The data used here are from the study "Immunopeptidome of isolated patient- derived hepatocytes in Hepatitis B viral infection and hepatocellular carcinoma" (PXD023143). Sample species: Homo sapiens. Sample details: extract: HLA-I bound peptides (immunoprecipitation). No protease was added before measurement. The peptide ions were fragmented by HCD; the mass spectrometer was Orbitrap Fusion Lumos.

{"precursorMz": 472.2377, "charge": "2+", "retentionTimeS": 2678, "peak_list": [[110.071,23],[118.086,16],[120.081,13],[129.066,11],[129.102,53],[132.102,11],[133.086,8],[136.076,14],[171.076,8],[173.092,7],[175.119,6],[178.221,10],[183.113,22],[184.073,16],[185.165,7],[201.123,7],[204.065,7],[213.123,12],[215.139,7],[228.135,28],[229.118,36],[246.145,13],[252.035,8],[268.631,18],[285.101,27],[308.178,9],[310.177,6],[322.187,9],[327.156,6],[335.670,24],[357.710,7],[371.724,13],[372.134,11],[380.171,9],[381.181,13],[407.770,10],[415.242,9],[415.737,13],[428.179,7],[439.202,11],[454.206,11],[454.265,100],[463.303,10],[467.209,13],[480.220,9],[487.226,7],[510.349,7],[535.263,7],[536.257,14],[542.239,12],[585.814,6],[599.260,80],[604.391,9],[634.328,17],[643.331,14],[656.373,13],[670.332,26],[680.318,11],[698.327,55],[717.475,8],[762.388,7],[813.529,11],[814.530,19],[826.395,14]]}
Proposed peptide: M(ox)HSIGGVQV [99%]
Precursor mass error: +1.6 ppm | Share of listed intensity explained: 39% | Backbone bonds with an ion: 6 of 8 | Taxon: Homo sapiens | Measured neutral mass: 942.461 Da | Order not fixed by the main ion series: M1-H2, I4-G5
Peak identities: 110.071 immonium H; 118.086 y1; 228.135 y2-H2O; 229.118 y2-NH3; 246.145 y2; 285.101 b2; 372.134 b3; 467.209 b4-H2O; 535.263 b6-CH4SO; 542.239 b5; 599.260 b6; 634.328 b7-CH4SO; 670.332 a7; 680.318 b7-H2O; 698.327 b7; 762.388 b8-CH4SO; 826.395 b8